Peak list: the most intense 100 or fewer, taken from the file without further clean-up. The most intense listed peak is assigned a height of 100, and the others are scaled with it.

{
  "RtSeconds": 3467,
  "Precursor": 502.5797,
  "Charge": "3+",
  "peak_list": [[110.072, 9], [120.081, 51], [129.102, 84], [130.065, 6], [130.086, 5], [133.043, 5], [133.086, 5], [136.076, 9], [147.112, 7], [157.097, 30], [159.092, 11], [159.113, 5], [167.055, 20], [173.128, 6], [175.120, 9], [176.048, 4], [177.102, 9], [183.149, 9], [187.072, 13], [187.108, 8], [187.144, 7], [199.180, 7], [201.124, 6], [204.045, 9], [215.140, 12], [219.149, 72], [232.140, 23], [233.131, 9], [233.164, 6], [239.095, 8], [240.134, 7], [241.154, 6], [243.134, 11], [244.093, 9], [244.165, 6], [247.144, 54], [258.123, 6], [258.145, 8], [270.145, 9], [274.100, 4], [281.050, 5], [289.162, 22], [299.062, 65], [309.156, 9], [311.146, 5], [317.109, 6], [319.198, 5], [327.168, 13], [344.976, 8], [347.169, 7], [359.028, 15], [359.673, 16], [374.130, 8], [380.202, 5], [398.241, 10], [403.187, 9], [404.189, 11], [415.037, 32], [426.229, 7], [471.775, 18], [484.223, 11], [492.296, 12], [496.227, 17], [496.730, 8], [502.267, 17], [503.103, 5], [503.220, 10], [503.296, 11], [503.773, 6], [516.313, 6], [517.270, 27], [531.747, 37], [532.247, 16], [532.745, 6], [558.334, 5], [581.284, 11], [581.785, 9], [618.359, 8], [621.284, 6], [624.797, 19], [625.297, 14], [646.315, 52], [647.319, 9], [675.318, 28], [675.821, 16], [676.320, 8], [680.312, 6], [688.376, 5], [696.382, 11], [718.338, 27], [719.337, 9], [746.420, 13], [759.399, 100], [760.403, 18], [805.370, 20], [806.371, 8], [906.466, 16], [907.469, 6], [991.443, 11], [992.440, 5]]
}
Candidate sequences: {"[Carbamyl]-ITSVAWSPHHDGR": "confident"}
Modified residues: carbamylation on the N-terminus | Chemical formula: C65H96N22O20 | Intensity explained: 35% | Taxon: Homo sapiens | Precursor neutral mass: 1504.717 Da
Peaks accounted for: 110.072 [imm(H)]; 129.102 [a1]; 157.097 [b1]; 159.092 [imm(W)]; 175.120 [y1]; 232.140 [y2]; 240.134 [b2-H2O]; 258.145 [b2]; 311.146 [y5 2+]; 327.168 [b3-H2O]; 347.169 [y3]; 359.673 [y6 2+]; 403.187 [y7 2+]; 426.229 [b4-H2O]; 484.223 [y4]; 496.227 [y8 2+]; 496.730 [y8 2+ M+1]; 531.747 [y9 2+]; 532.247 [y9 2+ M+1]; 532.745 [y9 2+ M+2]; 581.284 [y10 2+]; 581.785 [y10 2+ M+1]; 621.284 [y5]; 624.797 [y11 2+]; 625.297 [y11 2+ M+1]; 675.318 [y12 2+]; 675.821 [y12 2+ M+1]; 676.320 [y12 2+ M+2]; 718.338 [y6]; 719.337 [y6 M+1]; 805.370 [y7]; 806.371 [y7 M+1]; 991.443 [y8]; 992.440 [y8 M+1]

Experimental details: The sample analysed here came from Homo sapiens. Sample conditions: strain: U2OS; treatment: hydroxyurea; time: 24 h; extract: His10-SUMO-2 conjugate purification (denaturing). Peptides were generated by digestion with trypsin. Fragmentation type: HCD.